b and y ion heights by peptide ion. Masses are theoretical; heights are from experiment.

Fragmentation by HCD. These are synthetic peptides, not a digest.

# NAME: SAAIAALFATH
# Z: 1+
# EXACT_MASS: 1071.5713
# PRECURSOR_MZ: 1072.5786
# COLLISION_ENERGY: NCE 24
# peak_mz|rel_int|Annotation
816.46|999|b9
475.23|992|y4
745.42|891|b8
598.36|848|b7
917.51|838|b10
485.27|738|b6
588.31|463|y5
328.16|375|y3
659.35|375|y6
730.39|312|y7
414.23|158|b5
257.12|156|y2
843.47|145|y8
914.51|95|y9
156.08|90|y1
343.20|61|b4
230.11|44|b3

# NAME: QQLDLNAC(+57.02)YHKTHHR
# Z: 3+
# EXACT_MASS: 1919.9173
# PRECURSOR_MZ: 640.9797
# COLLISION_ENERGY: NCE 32
# peak_mz|rel_int|Annotation
776.37|999|y12^2+
718.85|694|y11^2+
832.91|641|y13^2+
662.31|614|y10^2+
605.29|378|y9^2+
550.28|364|y4
678.38|289|y5
175.12|274|y1
815.44|245|y6
449.24|189|y3
569.77|147|y8^2+
257.12|122|b2
312.18|115|y2
408.22|103|y6^2+
978.50|95|y7
1138.53|89|y8
622.28|64|b10^2+

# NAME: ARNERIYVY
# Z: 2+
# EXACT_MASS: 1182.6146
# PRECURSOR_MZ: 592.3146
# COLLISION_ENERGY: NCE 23
# peak_mz|rel_int|Annotation
501.78|999|b8^2+
182.08|436|y1
471.23|355|b4
713.40|322|y5
956.48|238|y7
281.15|206|y2
314.17|147|b5^2+
228.15|143|b2
452.24|133|b7^2+
370.71|115|b6^2+

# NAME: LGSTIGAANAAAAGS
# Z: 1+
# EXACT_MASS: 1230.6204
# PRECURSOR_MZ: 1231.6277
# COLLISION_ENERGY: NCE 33
# peak_mz|rel_int|Annotation
856.45|999|b10
359.19|935|b4
671.37|545|b8
171.11|403|b2
600.34|389|b7
785.42|367|b9
472.28|315|b5
927.49|298|b11
258.14|219|b3
376.18|164|y5
998.53|160|b12
305.15|157|y4
529.30|136|b6
163.07|109|y2
234.11|107|y3
760.36|107|y10
561.26|64|y7